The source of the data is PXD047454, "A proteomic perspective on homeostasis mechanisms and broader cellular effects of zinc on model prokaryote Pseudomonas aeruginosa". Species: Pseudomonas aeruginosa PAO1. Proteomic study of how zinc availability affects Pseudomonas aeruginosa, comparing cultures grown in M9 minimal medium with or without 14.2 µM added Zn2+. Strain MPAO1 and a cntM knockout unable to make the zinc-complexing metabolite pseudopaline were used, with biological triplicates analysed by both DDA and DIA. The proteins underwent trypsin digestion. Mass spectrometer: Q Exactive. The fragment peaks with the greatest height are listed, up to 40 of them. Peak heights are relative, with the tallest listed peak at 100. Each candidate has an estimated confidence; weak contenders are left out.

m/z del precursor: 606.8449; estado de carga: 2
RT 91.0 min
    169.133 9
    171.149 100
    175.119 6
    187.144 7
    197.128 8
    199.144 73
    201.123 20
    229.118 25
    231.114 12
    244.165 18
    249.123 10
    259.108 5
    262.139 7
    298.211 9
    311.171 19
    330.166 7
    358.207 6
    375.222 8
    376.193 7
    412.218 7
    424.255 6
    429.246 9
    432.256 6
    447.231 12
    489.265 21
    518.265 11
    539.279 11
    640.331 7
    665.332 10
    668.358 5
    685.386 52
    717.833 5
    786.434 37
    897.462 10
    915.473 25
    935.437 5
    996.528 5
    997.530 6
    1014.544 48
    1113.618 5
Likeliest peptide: VVVETPVNLDK
ID confidence: 99%
Modified residues: none | Elemental formula: C54H93N13O18 | Monoisotopic mass: 1211.6762 Da | Precursor mass error: -0.7 ppm | Matched intensity: 79% | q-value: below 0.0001 | From protein: Chaperone protein DnaJ (dnaJ, Q9HV44) | Organism: Pseudomonas aeruginosa | Observed mass: 1211.675 Da
Interpreted peaks: 171.15 [a2] | 199.14 [b2] | 685.39 [y6] | 1014.54 [y9] | 786.43 [y7] | 915.47 [y8] | 229.12 [int. VE] | 489.27 [y4] | 201.12 [int. VE-CO] | 311.17 [int. PVN] | 539.28 [int. PVNLD] | 897.46 [y8-H2O] | 169.13 [int. PV-CO] | 298.21 [b3] | 375.22 [y3] | 197.13 [int. PV] | 412.22 [int. TPVN] | 330.17 [int. VET] | 262.14 [y2] | 424.26 [int. PVNL] | 997.53 [y9-H2O 13C] | 668.36 [y6-NH3] | 996.53 [y9-H2O] | 1113.62 [y10]